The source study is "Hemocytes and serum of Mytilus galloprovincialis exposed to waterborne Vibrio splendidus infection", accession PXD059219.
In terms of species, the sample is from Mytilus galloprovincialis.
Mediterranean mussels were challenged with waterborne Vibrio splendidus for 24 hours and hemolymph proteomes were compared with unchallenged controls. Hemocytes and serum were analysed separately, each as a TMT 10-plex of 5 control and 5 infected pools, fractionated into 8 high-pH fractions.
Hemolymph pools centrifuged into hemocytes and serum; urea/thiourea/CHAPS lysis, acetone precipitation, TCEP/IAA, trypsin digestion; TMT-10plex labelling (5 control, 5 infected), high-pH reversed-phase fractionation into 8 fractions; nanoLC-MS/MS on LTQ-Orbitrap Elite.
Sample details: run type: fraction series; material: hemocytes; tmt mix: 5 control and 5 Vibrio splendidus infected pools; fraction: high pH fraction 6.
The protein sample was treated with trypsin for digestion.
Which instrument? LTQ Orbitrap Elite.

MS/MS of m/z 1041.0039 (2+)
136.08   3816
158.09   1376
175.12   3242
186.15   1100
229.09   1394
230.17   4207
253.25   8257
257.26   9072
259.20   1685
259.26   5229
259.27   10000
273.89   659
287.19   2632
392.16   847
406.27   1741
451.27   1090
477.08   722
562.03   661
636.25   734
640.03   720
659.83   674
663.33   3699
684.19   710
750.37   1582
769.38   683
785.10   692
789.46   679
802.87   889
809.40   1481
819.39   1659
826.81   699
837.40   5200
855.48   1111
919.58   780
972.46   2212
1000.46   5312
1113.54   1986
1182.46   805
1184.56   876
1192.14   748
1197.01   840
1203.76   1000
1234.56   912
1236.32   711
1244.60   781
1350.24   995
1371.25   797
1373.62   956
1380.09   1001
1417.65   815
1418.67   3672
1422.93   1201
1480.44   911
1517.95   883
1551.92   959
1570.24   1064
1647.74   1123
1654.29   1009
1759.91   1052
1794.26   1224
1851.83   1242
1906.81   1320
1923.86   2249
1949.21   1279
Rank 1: (tmt)-GFGGDSSYLASMNNYIR
Conf.: secure
Calculated mass: 2079.9887 Da; Mass error: +2.2 ppm; Intensity explained: 42%; Bond coverage: 10 of 16; Protein: Ras GTPase-activating-like protein IQGAP1 (MGAL_10B071058, A0A8B6EJ05); Observed mass: 2079.993 Da; Order taken from the database: G3-D5, S11-N14, Y15-I16
Peaks accounted for:
b8: 1000.46
b7: 837.40
whole tag: 230.17
imm. Y: 136.08
b5: 663.33
y12: 1418.67
y1: 175.12
b1: 287.19
a8: 972.46
b9: 1113.54
a2: 406.27
a1: 259.20
b7-H2O: 819.39
b6: 750.37
a7: 809.40
y1-NH3: 158.09
y15: 1647.74
y3: 451.27
b10: 1184.56
int NNY: 392.16
y10: 1244.60